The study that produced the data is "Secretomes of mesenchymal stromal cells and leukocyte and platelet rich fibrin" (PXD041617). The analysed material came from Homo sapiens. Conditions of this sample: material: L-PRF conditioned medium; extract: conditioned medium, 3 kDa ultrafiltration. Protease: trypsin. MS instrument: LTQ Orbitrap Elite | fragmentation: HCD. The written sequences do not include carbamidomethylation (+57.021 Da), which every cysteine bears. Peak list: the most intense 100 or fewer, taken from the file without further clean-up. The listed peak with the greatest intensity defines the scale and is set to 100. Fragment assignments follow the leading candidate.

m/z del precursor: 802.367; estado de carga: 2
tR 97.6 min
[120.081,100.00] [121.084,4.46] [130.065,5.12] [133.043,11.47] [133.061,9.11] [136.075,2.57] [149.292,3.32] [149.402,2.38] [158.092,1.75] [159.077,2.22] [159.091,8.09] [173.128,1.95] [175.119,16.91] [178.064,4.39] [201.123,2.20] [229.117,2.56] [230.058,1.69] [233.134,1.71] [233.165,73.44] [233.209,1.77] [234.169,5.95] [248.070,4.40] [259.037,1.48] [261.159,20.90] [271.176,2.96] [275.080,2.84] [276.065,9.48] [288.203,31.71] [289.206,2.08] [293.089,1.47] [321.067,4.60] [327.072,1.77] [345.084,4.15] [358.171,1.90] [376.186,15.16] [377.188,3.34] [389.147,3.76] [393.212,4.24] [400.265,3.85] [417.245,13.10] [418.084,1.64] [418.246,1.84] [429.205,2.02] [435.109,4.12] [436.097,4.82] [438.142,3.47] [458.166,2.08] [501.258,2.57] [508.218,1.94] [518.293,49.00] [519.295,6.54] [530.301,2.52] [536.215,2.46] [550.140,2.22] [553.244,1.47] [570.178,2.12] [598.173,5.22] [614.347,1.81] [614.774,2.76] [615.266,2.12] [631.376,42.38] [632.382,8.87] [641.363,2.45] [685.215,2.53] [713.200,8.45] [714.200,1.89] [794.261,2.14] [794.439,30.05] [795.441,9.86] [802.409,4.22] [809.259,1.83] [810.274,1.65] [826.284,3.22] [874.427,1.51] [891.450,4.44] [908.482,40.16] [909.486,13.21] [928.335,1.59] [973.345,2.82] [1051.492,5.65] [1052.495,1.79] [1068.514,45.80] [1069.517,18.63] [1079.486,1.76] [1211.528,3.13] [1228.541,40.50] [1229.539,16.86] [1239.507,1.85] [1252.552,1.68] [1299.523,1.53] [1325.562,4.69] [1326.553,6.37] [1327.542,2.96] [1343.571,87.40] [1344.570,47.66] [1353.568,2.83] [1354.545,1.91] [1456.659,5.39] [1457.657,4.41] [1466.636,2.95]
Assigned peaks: 175.119 = y1; 288.203 = y2; 417.245 = y3; 518.293 = y4; 631.376 = y5; 794.439 = y6; 908.482 = y7; 1068.514 = y8; 1228.541 = y9; 614.774 = y9++; 1343.571 = y10; 1456.659 = y11; 261.159 = b2; 376.186 = b3; 536.215 = b4; 973.345 = b7; 158.092 = y1-NH3; 271.176 = y2-NH3; 614.347 = y5-NH3; 891.450 = y7-NH3; 1051.492 = y8-NH3; 1325.562 = y10-H2O; 1326.553 = y10-NH3; 233.165 = a2; 508.218 = a4; 201.123 = internal-LD-CO; 229.117 = internal-LD; 248.070 = internal-DC-CO; 275.080 = internal-CN; 276.065 = internal-DC; 321.067 = internal-CC; 389.147 = internal-LDC; 435.109 = internal-CCN; 436.097 = internal-DCC; 438.142 = internal-CNY; 550.140 = internal-DCCN; 598.173 = internal-CCNY; 120.081 = F immonium; 133.043 = C(cam) immonium; 136.075 = Y immonium; 121.084 = F immonium iso1; 234.169 = a2 iso1; 289.206 = y2 iso1; 377.188 = b3 iso1; 418.246 = y3 iso1; 519.295 = y4 iso1; 632.382 = y5 iso1; 795.441 = y6 iso1; 909.486 = y7 iso1; 1052.495 = y8-NH3 iso1; 1069.517 = y8 iso1; 1229.539 = y9 iso1; 1344.570 = y10 iso1; 1457.657 = y11 iso1
Candidates:
1. FLDCCNYITELR: 0.99
Modified residues: only the fixed ones
Chemical formula: C69H106N18O22S2
Calculated mass: 1602.7170 Da
Bond coverage: 11 of 11
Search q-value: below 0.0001
Protein match: Complement C3 (C3, P01024)
Neutral mass: 1602.719 Da
Specificity: one end was not made by the enzyme
Residues the ladder does not order: none